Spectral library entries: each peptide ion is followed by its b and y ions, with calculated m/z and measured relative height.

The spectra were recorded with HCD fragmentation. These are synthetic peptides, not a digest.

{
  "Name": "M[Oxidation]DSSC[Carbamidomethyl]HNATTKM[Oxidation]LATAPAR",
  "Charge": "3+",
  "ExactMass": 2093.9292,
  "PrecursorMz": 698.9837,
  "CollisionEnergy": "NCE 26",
  "peakList": {"263.070": [343, "b2"], "343.209": [239, "y3"], "423.729": [184, "y8++"], "487.776": [210, "y9++"], "515.294": [863, "y5"], "538.300": [210, "y10++"], "586.331": [999, "y6"], "625.250": [163, "b11++"], "681.364": [229, "y13++"], "749.893": [262, "y14++"], "755.310": [345, "b13++"], "790.829": [271, "b14++"], "829.909": [228, "y15++"], "846.450": [633, "y8"], "873.425": [393, "y16++"], "916.941": [418, "y17++"], "919.303": [160, "b8"], "974.454": [324, "y18++"], "1020.351": [178, "b9"], "1121.399": [165, "b10"], "1249.494": [385, "b11"]}
}

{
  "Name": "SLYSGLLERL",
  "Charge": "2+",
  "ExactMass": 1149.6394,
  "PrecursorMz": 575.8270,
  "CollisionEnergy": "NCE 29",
  "peakList": {"132.102": [8, "y1"], "201.123": [485, "b2"], "288.203": [69, "y2"], "322.211": [2, "y5++"], "350.721": [3, "y6++"], "364.187": [132, "b3"], "394.237": [11, "y7++"], "417.246": [160, "y3"], "451.219": [45, "b4"], "475.769": [161, "y8++"], "508.240": [17, "b5"], "510.280": [7, "b9++"], "530.330": [323, "y4"], "532.311": [7, "y9++"], "621.324": [17, "b6"], "643.414": [133, "y5"], "700.435": [599, "y6"], "734.408": [5, "b7"], "787.467": [999, "y7"], "950.531": [945, "y8"], "1019.552": [7, "b9"], "1063.615": [5, "y9"]}
}

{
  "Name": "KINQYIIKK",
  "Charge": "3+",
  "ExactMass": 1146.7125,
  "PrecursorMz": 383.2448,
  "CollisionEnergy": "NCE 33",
  "peakList": {"147.113": [477, "y1"], "194.650": [31, "y3++"], "242.186": [518, "b2"], "251.192": [23, "y4++"], "275.208": [999, "y2"], "332.723": [17, "y5++"], "356.229": [281, "b3"], "388.292": [725, "y3"], "484.288": [294, "b4"], "501.376": [468, "y4"], "647.351": [149, "b5"], "664.439": [152, "y5"], "760.435": [41, "b6"], "792.498": [30, "y6"], "906.541": [67, "y7"]}
}

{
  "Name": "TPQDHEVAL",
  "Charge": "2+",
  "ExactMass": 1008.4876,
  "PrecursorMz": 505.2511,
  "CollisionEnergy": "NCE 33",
  "peakList": {"132.102": [754, "y1"], "199.108": [129, "b2"], "203.139": [812, "y2"], "290.130": [130, "b5++"], "354.651": [971, "b6++"], "404.185": [494, "b7++"], "439.704": [187, "b8++"], "442.193": [92, "b4"], "454.727": [265, "y8++"], "579.252": [223, "b5"], "708.295": [999, "b6"], "807.363": [573, "b7"], "811.394": [60, "y7"], "878.400": [303, "b8"], "908.447": [90, "y8"]}
}